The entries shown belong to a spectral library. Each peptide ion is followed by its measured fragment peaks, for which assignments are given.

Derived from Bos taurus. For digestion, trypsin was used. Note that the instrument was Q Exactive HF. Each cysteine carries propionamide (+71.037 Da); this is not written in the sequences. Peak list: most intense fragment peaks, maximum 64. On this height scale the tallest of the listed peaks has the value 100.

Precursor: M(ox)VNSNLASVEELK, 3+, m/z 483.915
101.0710	17	?
102.0553	16	imm(E)
104.0532	22	imm(M)
110.0712	14	?
120.0804	29	?
129.0658	9	?
129.1024	34	y1-H2O
130.0864	13	y1-NH3
136.0753	40	?
147.1124	30	y1
157.1341	10	?
159.0765	9	?
159.1128	13	?
171.1129	14	?
175.1193	10	?
185.1283	10	?
187.1078	13	?
197.1282	44	?
201.1232	9	?
214.1550	11	?
215.1392	22	?
219.1157	11	a2
224.1398	10	?
225.1225	9	?
242.1495	100	?
244.1647	37	?
247.1111	17	b2
260.1975	21	y2
267.1163	38	?
279.0980	12	?
282.1449	11	?
295.1111	18	?
297.1528	8	b3-CH4SO
299.1716	14	int(NLA)
304.1616	24	?
325.1866	22	?
327.2392	22	?
350.1324	8	?
352.1994	13	?
353.1800	28	?
355.2341	20	?
361.1524	13	b3
370.2088	33	?
373.6924	11	?
430.2390	9	?
445.1895	10	int(SVEE)
455.2961	9	?
494.2231	10	?
511.7662	11	?
518.2810	22	y4
544.2199	16	b5-H2O
562.2271	30	b5
569.2903	10	?
574.2813	13	?
604.3033	10	?
604.7976	9	?
611.3117	9	b6-CH4SO
617.3472	15	y5
673.3519	27	?
675.3259	33	?
704.3813	59	y6
746.3793	31	?
775.4177	18	y7
836.4156	9	?
How sure: almost certain